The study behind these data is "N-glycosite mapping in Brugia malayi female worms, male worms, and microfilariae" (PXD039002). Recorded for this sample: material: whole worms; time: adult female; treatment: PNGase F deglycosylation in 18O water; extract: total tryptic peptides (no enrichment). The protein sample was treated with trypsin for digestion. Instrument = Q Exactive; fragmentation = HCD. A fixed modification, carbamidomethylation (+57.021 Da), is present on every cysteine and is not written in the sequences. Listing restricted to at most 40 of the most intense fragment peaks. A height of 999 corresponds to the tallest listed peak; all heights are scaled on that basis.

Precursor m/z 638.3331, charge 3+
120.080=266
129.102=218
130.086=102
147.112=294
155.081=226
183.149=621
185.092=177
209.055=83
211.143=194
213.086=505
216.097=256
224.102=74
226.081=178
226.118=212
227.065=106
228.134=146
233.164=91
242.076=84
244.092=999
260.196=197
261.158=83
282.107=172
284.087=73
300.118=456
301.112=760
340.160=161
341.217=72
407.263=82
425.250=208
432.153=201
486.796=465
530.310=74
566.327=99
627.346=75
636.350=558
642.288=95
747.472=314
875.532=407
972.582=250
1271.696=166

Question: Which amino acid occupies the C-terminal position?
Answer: K (lysine).

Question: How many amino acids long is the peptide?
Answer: Length: 19 residues.

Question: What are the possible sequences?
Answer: NEGMPIPDSPGAGGILFIK - 99%

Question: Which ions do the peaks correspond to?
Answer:
120.080 F immonium
129.102 y1-H2O
130.086 y1-NH3
147.112 y1
155.081 internal PG
183.149 internal PI-CO
185.092 internal SP
211.143 internal PI
213.086 internal PD
216.097 a2
226.081 b2-H2O
226.118 internal PGA
227.065 b2-NH3
228.134 internal GGI
233.164 internal LF-CO
244.092 b2
260.196 y2
261.158 internal LF
282.107 internal PDS-H2O
284.087 b3-NH3
300.118 internal PDS
301.112 b3
340.160 internal PGAGG
341.217 internal GGIL
407.263 y3
432.153 b4
486.796 y10²⁺
530.310 y11²⁺
627.346 y13-H2O²⁺
636.350 y13²⁺
642.288 b6
747.472 y7
875.532 y9
972.582 y10
1271.696 y13

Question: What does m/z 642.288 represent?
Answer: The peak at m/z 642.288 comes from b6, that is, the first 6 residues (NEGMPI), charge 1+.